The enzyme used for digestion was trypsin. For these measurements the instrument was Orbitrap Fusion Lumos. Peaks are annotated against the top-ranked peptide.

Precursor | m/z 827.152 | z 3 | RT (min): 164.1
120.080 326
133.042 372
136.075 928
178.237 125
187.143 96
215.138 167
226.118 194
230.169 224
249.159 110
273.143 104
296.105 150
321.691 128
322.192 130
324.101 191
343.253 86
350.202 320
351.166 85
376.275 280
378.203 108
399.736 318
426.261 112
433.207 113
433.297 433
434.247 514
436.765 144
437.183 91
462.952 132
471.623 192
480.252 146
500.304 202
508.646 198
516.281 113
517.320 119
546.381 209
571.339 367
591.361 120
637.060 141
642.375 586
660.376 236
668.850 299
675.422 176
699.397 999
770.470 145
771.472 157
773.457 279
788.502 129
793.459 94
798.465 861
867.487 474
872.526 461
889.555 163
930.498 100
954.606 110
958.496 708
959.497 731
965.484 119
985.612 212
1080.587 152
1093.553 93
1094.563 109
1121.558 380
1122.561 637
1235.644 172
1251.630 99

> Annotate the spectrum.
- 136.075: imm(Y)
- 230.169: whole tag
- 376.275: y1
- 433.297: y2
- 436.765: y6-NH3++
- 546.381: y3
- 660.376: b4
- 675.422: y4
- 773.457: b5
- 788.502: y5
- 872.526: b6
- 889.555: y6
- 985.612: b7

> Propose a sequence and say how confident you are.
[TMT6plex]-TITDIVLNGTAYVTLEIGK[TMT6plex]
Probability: 0.99
Lower-ranked matches: nothing close

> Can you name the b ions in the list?
b4, b5, b6 and b7.

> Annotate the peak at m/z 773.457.
m/z 773.457 represents b5, namely the first 5 residues (TITDI), charge 1+.